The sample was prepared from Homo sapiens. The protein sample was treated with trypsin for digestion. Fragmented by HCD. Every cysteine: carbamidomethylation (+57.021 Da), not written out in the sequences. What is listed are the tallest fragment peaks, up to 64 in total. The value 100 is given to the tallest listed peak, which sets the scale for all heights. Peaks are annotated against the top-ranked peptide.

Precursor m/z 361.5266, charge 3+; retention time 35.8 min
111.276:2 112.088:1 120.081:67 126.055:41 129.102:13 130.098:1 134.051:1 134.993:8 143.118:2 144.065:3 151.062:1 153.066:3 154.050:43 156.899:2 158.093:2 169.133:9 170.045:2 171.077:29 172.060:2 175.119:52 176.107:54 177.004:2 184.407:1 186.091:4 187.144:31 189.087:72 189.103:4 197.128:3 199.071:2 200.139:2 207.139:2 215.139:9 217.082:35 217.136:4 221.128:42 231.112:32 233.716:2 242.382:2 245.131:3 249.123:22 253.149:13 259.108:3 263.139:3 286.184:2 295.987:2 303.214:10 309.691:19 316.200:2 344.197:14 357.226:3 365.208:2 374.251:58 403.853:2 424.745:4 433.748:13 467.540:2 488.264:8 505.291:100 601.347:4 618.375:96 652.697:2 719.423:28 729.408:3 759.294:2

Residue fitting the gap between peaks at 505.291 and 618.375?
The spacing comes out at 113.084. That corresponds to leucine or isoleucine (L/I), residue mass 113.084.

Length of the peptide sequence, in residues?
9 residues in total.

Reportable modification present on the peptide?
No, nothing to report.

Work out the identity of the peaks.
y1 +R 175.119; y2 +K 303.214; y3 +A 374.251; y4 +M 505.291; y4 2+ 253.149; y5 +L 618.375; y5 2+ 309.691; y6 +T 719.423; y7 2+ +F 433.748; b2 +SE 217.082; y1-NH3 158.093; y2-NH3 286.184; y3-NH3 357.226; y4-NH3 488.264; y5-NH3 601.347; y7-H2O 2+ 424.745; b2-H2O 199.071; a2 189.087; internal TL-CO 187.144; internal TL-H2O 197.128; internal AK 200.139; internal TL 215.139; internal LM-CO 217.136; internal FT-CO 221.128; internal FT-H2O 231.112; internal LM 245.131; internal FT 249.123; Imm-R-NH3 112.088; Imm-F 120.081

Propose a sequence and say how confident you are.
SEFTLMAKR - 0.99

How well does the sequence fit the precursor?
The calculated value is m/z 361.5269, and the resulting error is -1.0 ppm.

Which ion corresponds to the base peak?
What appears at m/z 505.291 is y4, namely the last 4 residues (MAKR), charge 1+.

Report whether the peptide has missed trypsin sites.
The enzyme failed to cut after K8, giving a count of 1.